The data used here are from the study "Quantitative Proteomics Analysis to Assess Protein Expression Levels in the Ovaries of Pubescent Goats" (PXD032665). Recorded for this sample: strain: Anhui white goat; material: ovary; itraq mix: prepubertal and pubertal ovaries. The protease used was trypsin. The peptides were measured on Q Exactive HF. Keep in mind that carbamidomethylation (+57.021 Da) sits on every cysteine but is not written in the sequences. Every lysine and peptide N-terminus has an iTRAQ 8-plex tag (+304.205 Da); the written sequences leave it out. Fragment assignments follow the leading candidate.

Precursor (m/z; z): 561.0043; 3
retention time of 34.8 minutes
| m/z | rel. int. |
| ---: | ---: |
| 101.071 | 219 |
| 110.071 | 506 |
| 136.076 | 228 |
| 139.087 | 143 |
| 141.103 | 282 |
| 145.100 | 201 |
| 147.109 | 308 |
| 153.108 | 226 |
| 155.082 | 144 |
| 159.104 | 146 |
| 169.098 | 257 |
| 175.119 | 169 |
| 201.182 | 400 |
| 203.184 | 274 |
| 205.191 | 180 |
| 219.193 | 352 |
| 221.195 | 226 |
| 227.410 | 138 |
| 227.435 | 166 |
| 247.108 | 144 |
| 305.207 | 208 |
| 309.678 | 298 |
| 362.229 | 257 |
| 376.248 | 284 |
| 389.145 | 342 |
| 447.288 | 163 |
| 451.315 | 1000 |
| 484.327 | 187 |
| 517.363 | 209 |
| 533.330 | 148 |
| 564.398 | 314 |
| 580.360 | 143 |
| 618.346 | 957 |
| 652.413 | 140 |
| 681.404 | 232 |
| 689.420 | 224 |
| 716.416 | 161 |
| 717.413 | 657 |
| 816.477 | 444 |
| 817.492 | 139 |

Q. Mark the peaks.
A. 451.315 y1; 580.360 y2; 681.404 y3; 376.248 b1; 447.288 b2; 618.346 b4; 717.413 b5; 816.477 b6; 533.330 a3; 689.420 a5

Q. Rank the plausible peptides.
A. AANGVVLATEK (99%)

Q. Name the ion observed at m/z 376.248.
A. mz=376.248; ion=b1; description=the first residue (A), charge 1+

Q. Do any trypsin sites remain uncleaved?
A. It has none.

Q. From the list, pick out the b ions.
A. b1, b2, b4, b5 and b6.

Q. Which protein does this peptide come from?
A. Proteasome subunit alpha type (PSMA2, A0A452ECN4), residues 40 to 50.